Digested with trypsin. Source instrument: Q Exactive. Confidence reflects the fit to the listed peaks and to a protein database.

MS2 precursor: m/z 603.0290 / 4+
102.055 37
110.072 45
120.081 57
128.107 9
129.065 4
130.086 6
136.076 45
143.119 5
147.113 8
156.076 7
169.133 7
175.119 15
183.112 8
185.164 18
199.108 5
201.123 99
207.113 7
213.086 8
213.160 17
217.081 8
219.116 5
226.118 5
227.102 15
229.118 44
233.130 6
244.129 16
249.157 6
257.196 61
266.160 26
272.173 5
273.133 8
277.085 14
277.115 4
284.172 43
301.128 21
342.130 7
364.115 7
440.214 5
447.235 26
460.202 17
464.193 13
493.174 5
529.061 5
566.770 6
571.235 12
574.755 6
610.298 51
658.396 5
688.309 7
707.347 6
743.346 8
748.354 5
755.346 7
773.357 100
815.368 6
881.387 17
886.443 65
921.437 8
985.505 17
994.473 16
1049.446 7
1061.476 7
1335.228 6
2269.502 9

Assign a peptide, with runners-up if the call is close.
VETDKDPEFSEM[+15.9949]VLYYYHK
Estimated confidence: very high

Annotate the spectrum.
ion	m/z
immonium E	102.055
immonium H	110.072
immonium F	120.081
y1-17	130.086
immonium Y	136.076
y1	147.113
int(VL-28)	185.164
int(PE-28)	199.108
a2	201.123
int(DP)	213.086
int(VL)	213.160
int(TD)	217.081
int(PE)	227.102
b2	229.118
int(DK)	244.129
y2-18	266.160
int(YH-28)	273.133
int(EM[+15.9949])	277.085
int(EF)	277.115
y2	284.172
int(YH)	301.128
int(DPE)	342.130
int(SEM[+15.9949])	364.115
int(LYY)	440.214
y3	447.235
int(TDKD)	460.202
int(YYH)	464.193
y8^2	566.770
b10^2	574.755
y4	610.298
b6	688.309
y11^2	748.354
y5	773.357
y6	886.443
y7	985.505
b9	1061.476

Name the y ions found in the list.
y1, y2, y3, y4, y5, y6, y7, y8 and y11.